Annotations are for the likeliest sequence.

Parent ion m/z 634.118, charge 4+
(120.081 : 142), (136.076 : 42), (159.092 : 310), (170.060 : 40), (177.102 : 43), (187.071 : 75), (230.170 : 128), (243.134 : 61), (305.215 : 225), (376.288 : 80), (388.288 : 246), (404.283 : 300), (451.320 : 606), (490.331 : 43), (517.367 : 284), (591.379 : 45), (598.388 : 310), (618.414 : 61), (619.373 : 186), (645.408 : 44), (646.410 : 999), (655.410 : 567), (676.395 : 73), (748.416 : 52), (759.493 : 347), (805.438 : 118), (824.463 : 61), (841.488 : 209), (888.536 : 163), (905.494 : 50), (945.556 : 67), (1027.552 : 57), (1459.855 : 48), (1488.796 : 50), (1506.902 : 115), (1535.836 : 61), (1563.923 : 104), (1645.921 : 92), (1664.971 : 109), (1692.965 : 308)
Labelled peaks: y1 +K(tmtpro) = 451.32; y2 +F = 598.39; y3 +G = 655.41; y4 +W = 841.49; y6 +GE = 1027.55; y7 +K(tmtpro) = 1459.86; y9 +GE = 1645.92; b1 +(tmtpro)-V = 404.28; b2 +L = 517.37; b3 +E = 646.41; b4 +L = 759.49; b5 +E = 888.54; b6 +G = 945.56; b8 +EK(tmtpro) = 1506.90; b9 +G = 1563.92; b10 +E = 1692.97; y4-NH3 = 824.46; a1 = 376.29; a3 = 618.41; a10 = 1664.97; EG internal = 187.07; LE internal = 243.13; K(tmtpro)G internal = 490.33; GEK(tmtpro) internal = 619.37; GEK(tmtpro)G internal = 676.40; EGEK(tmtpro) internal = 748.42; F immonium = 120.08; W immonium = 159.09; intact tag = 305.22
Sequence: (tmtpro)-VLELEGEK(tmtpro)GEWGFK(tmtpro)
Confidence: 0.99
PTMs: a TMTpro tag on the N-terminus, a TMTpro tag on K8 and a TMTpro tag on K14 | Explained intensity: 87% | Protein match: COP9 signalosome complex subunit 2 (Cops2, P61202) | Protein positions: 57-70 | Organism: Mus musculus | Observed mass: 2532.443 Da | Order not fixed by the main ion series: none

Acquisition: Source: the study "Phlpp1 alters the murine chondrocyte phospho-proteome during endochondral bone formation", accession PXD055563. Organism: Mus musculus. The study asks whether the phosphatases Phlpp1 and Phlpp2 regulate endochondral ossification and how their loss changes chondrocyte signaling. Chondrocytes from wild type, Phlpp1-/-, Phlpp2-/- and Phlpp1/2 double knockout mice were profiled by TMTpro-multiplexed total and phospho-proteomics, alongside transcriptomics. Experimental condition: material: chondrocytes; extract: total protein (unenriched); fraction: 08. Digestion of the proteins employed trypsin. Data acquired on Orbitrap Fusion Lumos.